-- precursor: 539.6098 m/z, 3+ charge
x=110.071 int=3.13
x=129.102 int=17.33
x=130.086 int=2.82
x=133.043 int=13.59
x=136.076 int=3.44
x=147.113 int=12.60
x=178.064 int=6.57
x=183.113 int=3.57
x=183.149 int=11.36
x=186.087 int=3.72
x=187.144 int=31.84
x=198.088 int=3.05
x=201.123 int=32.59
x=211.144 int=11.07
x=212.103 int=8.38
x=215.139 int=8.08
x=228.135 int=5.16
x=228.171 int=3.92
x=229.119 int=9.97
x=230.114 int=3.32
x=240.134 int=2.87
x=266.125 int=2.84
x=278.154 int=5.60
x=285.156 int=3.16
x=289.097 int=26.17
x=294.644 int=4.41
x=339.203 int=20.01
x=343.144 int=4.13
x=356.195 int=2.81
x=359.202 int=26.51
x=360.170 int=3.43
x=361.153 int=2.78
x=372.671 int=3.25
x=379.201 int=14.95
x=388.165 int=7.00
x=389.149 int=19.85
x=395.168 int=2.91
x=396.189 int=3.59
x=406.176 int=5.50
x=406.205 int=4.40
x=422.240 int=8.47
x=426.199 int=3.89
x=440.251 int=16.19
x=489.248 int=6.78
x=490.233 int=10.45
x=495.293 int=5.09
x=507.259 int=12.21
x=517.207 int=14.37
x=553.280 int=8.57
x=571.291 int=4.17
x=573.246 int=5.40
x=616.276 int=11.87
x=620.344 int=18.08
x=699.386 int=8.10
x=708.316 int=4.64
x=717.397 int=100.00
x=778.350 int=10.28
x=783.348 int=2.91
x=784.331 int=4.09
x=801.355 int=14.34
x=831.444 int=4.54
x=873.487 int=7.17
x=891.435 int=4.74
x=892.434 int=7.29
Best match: DLC(+57.02)QVQGVPLQTMK
Probability correct: 99%
PTMs: carbamidomethylation on C3 | Formula: C68H117N19O22S2 | Calculated mass: 1615.8062 Da | Share of listed intensity explained: 75% | Cleavages seen: 12 of 13 | Order not fixed by the main ion series: D1-L2
Matched peaks: 129.10 y1-H2O | 130.09 y1-NH3 | 133.04 immonium C(cam) | 147.11 y1 | 183.15 internal-PL-CO | 186.09 internal-QG | 201.12 a2 | 211.14 internal-PL | 212.10 internal-QT-H2O | 228.14 internal-QV | 229.12 b2 | 230.11 internal-QT | 278.15 y2 | 285.16 internal-VQG | 289.10 internal-C(+57.02)Q | 339.20 internal-PLQ | 356.20 internal-QVQ | 359.20 y6 2+ | 361.15 a3 | 379.20 y3 | 388.17 internal-C(+57.02)QV | 389.15 b3 | 440.25 internal-PLQT | 489.25 y4-H2O | 490.23 y4-NH3 | 507.26 y4 | 517.21 b4 | 571.29 internal-PLQTM | 616.28 b5 | 620.34 y5 | 699.39 y6-H2O | 717.40 y6 | 783.35 b7-H2O | 784.33 b7-NH3 | 801.36 b7 | 873.49 y8

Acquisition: The proteins underwent trypsin digestion. Mass spectrometer used: Q Exactive.